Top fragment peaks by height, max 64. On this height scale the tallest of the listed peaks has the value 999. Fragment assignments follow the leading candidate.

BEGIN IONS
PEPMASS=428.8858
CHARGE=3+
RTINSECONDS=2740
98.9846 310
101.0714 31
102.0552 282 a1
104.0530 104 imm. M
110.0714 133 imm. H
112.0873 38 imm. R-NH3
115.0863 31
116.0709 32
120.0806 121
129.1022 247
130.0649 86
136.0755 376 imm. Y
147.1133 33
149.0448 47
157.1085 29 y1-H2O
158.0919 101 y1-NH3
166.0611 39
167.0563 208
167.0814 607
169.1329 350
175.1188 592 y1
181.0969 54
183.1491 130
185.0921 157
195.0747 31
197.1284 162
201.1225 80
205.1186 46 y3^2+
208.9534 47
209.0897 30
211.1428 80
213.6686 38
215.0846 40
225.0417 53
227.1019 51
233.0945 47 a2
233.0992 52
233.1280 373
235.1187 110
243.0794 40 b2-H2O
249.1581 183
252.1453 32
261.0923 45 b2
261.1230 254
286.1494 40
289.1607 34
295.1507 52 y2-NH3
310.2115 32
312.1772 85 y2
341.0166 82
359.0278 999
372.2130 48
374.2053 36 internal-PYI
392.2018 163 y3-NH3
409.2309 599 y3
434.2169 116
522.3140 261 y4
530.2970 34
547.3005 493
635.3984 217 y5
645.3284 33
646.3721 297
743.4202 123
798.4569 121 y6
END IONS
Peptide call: EMEPYILPHR
Reliability: high, 99%
Competing matches: none close
Mods: none
Calculated monoisotopic mass: 1283.6332 Da
Mass error: +1.8 ppm
Backbone bonds with an ion: 7 of 9
From protein: Rieske 2Fe-2S family protein (SAMN04488557_1479, A0A1I7NBQ6)
Location: 165-174

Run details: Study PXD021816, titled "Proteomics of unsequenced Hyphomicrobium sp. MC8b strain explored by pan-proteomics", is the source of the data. Organism: Hyphomicrobium sp. MC8b. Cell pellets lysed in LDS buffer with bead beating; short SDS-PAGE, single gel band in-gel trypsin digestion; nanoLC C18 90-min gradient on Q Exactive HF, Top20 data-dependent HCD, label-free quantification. The sample: strain: MC8b; material: cells; medium: mineral minimal medium; time: exponential phase; genome: PRJEB40967. Protease used: trypsin. Measurements were performed with Q Exactive HF as the instrument.